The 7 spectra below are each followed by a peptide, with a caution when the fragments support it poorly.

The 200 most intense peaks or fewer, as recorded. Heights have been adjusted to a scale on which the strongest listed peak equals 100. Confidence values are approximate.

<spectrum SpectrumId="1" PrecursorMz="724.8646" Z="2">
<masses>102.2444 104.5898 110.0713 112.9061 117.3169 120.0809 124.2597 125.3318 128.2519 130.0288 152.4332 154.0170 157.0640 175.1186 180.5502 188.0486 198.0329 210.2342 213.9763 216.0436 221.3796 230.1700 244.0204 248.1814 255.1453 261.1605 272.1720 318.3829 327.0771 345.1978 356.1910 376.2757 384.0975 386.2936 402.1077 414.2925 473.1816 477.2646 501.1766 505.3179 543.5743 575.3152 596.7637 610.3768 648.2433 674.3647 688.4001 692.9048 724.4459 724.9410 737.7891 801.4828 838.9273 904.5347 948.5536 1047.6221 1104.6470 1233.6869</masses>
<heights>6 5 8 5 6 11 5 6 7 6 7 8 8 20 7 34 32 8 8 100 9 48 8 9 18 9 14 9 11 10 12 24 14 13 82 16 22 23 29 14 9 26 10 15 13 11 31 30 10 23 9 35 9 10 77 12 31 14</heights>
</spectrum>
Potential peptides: unassigned
Precursor neutral mass: 1447.715 Da

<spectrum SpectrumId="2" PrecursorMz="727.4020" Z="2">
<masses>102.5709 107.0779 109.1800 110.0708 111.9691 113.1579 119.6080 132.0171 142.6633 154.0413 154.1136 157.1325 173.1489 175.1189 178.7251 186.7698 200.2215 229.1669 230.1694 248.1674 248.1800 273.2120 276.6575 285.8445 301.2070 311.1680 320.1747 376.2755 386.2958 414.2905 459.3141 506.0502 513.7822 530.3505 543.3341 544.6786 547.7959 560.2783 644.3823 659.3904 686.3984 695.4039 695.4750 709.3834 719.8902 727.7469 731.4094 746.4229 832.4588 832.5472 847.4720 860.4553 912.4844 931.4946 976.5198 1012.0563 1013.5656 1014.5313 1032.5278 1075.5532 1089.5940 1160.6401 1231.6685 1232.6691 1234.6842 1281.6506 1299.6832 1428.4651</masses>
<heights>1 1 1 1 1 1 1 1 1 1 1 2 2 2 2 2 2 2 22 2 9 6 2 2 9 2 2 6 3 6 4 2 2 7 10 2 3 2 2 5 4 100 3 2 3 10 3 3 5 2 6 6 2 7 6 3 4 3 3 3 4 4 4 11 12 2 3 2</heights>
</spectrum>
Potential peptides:
  (+229.16)-ALETSEAM(+15.99)K(+229.16), 95%
Modifications: a TMT 6/10/11-plex tag on the N-terminus, oxidation on M8 and a TMT 6/10/11-plex tag on K9 | Intensity explained: 62% | Cleavages seen: 8 of 8 | From protein: MAGE family member D2 (MAGED2, A0A8C0NCF1) | Precursor neutral mass: 1452.789 Da
Identified fragments: y1 = 376.28 | b1 = 301.21 | b2 = 414.29 | b3 = 543.33 | b4 = 644.38 | b5 = 731.41 | b6 = 860.46 | b7 = 931.49 | y2-CH4SO = 459.31 | y3-CH4SO = 530.35 | y4-CH4SO = 659.39 | y5-CH4SO = 746.42 | y6-CH4SO = 847.47 | y7-CH4SO = 976.52 | y8-CH4SO = 1089.59 | b8-CH4SO = 1014.53 | a1 = 273.21 | a2 = 386.30 | a6 = 832.46 | parent-CH4SO++ = 695.40 | whole tag = 230.17

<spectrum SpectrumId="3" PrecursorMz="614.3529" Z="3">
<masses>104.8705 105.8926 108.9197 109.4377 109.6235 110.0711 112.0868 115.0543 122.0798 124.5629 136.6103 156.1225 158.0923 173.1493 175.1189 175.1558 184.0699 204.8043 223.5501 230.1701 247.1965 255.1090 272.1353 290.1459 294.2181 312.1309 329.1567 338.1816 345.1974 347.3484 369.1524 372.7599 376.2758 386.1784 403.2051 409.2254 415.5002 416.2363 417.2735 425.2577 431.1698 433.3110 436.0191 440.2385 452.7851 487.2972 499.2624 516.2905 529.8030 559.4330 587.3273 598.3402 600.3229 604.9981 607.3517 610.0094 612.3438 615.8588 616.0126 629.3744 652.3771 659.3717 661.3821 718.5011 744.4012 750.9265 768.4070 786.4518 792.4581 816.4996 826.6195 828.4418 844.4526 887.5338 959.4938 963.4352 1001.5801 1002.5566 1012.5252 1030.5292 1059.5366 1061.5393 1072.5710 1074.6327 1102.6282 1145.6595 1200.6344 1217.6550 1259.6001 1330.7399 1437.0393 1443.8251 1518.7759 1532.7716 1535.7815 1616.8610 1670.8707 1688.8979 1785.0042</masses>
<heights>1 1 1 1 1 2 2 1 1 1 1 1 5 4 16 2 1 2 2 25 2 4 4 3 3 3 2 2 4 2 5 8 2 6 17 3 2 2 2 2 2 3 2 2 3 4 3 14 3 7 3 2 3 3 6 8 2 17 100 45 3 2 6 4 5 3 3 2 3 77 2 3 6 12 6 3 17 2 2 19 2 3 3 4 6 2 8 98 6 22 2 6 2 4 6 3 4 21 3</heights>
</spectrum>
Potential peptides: no peptide assigned
Precursor neutral mass: 1840.037 Da

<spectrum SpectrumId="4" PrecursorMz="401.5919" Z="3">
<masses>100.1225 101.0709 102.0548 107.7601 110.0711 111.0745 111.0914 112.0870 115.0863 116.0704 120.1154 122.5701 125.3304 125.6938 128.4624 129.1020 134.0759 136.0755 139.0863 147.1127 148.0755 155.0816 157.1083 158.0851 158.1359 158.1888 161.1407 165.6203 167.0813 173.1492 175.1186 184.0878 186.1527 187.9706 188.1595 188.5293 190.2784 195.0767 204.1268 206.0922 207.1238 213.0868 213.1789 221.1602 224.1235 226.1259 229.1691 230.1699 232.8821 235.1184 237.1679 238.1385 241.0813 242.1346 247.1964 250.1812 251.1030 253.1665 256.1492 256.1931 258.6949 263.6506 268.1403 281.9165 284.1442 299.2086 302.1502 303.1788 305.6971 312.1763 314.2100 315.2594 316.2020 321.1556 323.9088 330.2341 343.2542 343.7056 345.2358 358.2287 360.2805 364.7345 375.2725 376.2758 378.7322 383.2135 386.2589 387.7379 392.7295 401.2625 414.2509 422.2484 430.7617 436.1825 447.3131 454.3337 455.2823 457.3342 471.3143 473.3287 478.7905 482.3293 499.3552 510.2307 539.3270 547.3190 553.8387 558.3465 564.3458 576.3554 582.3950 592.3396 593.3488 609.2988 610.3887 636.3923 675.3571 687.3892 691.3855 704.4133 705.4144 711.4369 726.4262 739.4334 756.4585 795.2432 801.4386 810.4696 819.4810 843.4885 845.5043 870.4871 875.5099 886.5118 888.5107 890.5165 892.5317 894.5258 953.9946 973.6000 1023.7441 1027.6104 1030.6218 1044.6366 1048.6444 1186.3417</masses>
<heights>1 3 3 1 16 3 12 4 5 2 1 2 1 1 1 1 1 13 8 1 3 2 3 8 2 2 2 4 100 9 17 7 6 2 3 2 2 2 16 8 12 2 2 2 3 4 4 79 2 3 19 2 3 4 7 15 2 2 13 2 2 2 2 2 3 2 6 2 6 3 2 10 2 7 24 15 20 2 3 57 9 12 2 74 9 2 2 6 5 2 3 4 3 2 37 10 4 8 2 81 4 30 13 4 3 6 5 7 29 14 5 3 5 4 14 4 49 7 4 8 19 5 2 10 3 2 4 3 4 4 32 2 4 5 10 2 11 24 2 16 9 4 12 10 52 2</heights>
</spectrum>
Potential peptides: no peptide assigned
Precursor neutral mass: 1201.754 Da

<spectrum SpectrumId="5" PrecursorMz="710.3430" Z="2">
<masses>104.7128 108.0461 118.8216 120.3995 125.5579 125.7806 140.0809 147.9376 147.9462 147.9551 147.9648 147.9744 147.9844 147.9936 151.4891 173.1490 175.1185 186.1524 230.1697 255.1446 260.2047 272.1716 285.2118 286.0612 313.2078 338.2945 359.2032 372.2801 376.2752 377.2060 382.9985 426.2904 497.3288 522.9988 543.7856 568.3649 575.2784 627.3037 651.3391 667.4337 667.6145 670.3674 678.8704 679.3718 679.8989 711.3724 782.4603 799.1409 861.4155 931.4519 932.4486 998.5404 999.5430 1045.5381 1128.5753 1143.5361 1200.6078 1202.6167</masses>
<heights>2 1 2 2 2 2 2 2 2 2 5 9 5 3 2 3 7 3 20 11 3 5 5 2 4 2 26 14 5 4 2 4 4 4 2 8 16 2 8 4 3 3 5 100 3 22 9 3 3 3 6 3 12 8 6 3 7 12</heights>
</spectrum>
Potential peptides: none found
Precursor neutral mass: 1418.671 Da

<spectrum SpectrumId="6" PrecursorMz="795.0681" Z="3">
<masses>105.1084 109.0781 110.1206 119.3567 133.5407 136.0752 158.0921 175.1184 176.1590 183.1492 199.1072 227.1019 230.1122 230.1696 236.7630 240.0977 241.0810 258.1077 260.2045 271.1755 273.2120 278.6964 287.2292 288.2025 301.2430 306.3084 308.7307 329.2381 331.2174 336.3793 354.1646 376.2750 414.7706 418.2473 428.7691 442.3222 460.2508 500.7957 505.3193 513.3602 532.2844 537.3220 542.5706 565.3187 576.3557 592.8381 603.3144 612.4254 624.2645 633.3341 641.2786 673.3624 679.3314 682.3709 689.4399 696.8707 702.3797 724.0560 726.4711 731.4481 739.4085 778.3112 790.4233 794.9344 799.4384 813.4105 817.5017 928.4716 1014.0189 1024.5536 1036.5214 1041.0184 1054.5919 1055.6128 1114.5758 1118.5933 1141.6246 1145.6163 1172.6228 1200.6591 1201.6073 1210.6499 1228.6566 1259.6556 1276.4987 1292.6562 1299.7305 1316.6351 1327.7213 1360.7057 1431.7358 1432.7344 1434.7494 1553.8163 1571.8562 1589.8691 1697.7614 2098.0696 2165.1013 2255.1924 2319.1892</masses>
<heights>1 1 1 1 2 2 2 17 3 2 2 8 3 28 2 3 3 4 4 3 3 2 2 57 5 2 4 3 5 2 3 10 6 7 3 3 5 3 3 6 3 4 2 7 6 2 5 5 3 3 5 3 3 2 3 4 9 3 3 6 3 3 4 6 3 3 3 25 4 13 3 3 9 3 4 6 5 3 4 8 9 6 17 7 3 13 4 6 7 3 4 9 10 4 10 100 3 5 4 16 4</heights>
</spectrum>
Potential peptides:
  (+229.16)-M(+15.99)K(+229.16)GEM(+15.99)DSSVPELEGDLR, 98%
Modifications: a TMT 6/10/11-plex tag on the N-terminus, oxidation on M1, a TMT 6/10/11-plex tag on K2 and oxidation on M5 | Intensity explained: 29% | Cleavages seen: 8 of 16 | Precursor neutral mass: 2382.182 Da
Identified fragments: y1 = 175.12 | y2 = 288.20 | y4 = 460.25 | y6 = 702.38 | y8 = 928.47 | y10 = 1114.58 | y11 = 1201.61 | y12 = 1316.64 | y1-NH3 = 158.09 | y2-NH3 = 271.18 | y7-H2O = 813.41 | b6-CH4SO = 1118.59 | b8-CH4SO = 1292.66 | int(PELEGD) = 641.28 | whole tag = 230.17

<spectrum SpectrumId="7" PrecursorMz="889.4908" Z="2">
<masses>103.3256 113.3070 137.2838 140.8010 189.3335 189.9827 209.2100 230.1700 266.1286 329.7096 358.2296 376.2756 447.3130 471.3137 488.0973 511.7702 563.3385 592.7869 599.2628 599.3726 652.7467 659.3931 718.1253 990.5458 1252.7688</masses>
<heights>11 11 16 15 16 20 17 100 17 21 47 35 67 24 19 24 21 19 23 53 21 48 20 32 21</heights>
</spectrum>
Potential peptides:
  (+229.16)-QLQIYDEPDAK(+229.16), 98%
Modifications: a TMT 6/10/11-plex tag on the N-terminus and a TMT 6/10/11-plex tag on K11 | Intensity explained: 57% | Cleavages seen: 7 of 10 | From protein: A-kinase anchor protein 8 (AKAP8, Q5VK71) | Precursor neutral mass: 1776.967 Da
Identified fragments: y1 = 376.28 | y2 = 447.31 | y4 = 659.39 | b1 = 358.23 | b2 = 471.31 | b3 = 599.37 | b6 = 990.55 | whole tag = 230.17

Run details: Biological source: Canis lupus familiaris. The peptides come from proteins digested with trypsin. The peptides were measured on Orbitrap Fusion Lumos.